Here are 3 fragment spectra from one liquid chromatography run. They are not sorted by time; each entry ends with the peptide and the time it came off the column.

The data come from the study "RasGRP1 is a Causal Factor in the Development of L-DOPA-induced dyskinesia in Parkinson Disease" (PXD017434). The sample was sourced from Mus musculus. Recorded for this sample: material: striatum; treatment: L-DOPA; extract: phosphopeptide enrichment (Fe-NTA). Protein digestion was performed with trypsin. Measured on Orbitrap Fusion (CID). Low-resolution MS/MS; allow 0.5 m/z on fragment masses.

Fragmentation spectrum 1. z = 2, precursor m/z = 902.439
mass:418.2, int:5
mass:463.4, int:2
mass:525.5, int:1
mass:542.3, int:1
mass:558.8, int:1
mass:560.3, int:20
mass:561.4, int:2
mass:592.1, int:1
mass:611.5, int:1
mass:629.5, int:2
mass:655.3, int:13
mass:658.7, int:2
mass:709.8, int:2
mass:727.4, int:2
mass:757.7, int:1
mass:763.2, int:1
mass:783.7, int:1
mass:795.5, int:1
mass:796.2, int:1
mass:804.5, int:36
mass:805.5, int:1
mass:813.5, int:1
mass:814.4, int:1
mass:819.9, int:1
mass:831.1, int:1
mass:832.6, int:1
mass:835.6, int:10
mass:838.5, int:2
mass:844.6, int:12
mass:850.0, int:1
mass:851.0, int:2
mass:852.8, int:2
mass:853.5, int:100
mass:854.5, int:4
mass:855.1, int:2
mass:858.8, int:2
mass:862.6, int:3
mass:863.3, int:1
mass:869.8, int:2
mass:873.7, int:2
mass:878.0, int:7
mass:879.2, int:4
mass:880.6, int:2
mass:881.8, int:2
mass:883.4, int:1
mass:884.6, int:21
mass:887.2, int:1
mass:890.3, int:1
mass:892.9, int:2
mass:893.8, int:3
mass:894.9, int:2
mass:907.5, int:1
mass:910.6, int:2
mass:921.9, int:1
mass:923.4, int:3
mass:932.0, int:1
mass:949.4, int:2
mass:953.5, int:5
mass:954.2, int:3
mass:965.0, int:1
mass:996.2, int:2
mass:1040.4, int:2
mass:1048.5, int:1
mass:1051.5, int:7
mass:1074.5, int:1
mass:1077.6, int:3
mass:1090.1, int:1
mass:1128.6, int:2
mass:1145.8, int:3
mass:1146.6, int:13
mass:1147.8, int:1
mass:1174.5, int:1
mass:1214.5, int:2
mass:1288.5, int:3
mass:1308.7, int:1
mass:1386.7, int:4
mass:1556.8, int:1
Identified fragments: 418.2 b2, 463.4 y2, 560.3 y3, 561.4 y3 iso1, 655.3 b5-98, 838.5 y5-17, 853.5 precursor-98^2+, 953.5 y7-98, 1051.5 y7, 1077.6 b8, 1146.6 b9-98, 1147.8 b9-98 iso1, 1288.5 y10-98, 1386.7 y10
Sequence: [+229.1629]-STPAS[+79.9663]PVQS[+79.9663]PSK[+229.1629]
Confidence in the match: very strong, 98%
Alternatives: n/a
RT: 70.5 min

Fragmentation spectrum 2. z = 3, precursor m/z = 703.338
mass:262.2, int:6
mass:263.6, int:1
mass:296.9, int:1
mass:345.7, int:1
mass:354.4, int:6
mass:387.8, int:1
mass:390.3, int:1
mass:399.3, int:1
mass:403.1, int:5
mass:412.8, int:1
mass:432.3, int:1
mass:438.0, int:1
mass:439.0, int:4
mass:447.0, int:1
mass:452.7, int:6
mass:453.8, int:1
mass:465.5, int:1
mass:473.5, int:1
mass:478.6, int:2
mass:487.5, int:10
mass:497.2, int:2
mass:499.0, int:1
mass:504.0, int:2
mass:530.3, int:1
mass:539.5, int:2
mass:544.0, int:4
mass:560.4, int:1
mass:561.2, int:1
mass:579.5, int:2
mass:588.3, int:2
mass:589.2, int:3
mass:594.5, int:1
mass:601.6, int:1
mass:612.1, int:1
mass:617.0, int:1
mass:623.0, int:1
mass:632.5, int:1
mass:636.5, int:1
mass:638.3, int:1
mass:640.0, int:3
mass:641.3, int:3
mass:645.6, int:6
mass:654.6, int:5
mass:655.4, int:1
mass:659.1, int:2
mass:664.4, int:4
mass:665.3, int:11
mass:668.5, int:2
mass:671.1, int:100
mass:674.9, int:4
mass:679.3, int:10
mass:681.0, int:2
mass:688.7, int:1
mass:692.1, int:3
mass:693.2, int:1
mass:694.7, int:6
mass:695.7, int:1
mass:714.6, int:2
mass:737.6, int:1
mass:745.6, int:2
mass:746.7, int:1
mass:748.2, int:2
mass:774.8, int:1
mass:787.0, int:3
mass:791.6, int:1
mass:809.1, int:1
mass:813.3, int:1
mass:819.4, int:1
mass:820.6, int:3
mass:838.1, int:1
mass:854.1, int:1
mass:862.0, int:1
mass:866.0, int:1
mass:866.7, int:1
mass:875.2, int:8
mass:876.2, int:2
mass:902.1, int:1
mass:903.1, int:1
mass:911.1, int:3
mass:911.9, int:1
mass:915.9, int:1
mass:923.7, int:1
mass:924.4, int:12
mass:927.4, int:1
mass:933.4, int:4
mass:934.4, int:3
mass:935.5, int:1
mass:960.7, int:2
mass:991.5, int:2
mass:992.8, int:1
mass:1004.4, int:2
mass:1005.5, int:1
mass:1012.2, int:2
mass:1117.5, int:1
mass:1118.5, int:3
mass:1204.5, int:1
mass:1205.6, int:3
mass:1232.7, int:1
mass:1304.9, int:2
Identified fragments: 262.2 y2, 354.4 b4-98^2+, 452.7 b5^2+, 487.5 b6-18^2+, 588.3 b8^2+, 671.1 precursor-98^3+, 748.2 y6, 875.2 b14-98^2+, 933.4 y8, 934.4 y8 iso1, 1004.4 y9, 1005.5 y9 iso1
Sequence: [+229.1629]-RHS[+79.9663]DVSLANAELEDSR
Confidence in the match: very strong, 99%
Alternatives: n/a
RT: 64.3 min

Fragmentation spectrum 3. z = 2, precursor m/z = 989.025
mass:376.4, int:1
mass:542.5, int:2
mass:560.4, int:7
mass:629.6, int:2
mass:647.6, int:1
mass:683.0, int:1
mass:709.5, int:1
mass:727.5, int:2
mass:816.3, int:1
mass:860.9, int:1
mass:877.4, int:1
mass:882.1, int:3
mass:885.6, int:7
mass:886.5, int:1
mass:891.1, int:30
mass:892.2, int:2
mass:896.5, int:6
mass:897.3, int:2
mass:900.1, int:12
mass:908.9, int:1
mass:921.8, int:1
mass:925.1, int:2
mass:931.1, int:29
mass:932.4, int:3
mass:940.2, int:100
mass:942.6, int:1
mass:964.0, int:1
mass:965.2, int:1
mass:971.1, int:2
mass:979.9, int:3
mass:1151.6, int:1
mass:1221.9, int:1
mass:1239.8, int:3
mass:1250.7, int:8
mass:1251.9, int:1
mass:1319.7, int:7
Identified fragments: 560.4 y3, 885.6 b5-98, 886.5 b5-98 iso1, 896.5 y7-98, 940.2 precursor-98^2+, 979.9 precursor-18^2+, 1250.7 b8, 1319.7 b9-98
Sequence: [+229.1629]-AGTK[+229.1629]S[+79.9663]PAVS[+79.9663]PSK[+229.1629]
Confidence in the match: strong, 95%
Alternatives: n/a
RT: 62.5 min